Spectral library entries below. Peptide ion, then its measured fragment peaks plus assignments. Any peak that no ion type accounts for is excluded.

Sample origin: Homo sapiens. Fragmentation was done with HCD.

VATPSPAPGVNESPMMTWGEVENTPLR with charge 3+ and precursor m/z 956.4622
159.0917 29 immonium W
171.1126 8 b2
175.1189 8 y1
185.0927 4 internal PS
201.1060 4 internal PM-CO
229.1003 6 internal PM
260.1377 4 internal TW-CO
272.1600 15 b3
288.1362 4 internal TW
353.1817 22 internal PSPA
385.2556 37 y3
438.2315 7 b5-H2O
456.2473 4 b5
461.1869 6 internal PMMT
486.3022 18 y4
600.3465 23 y5
606.3221 23 b7-H2O
624.3365 32 b7
711.3709 5 y6-H2O
729.3863 44 y6
828.4603 28 y7
877.4807 9 b10
996.5109 7 y9-H2O
997.4973 6 y9-NH3
1014.5201 100 y9
1113.5273 6 y20-H2O^2
1122.5226 8 y20^2
1189.5825 14 b13-H2O
1200.5946 36 y10
1207.5809 9 b13
1301.6414 30 y11
1432.6904 6 y12
1433.6987 6 y12 13C
ID confidence: almost certain, 99%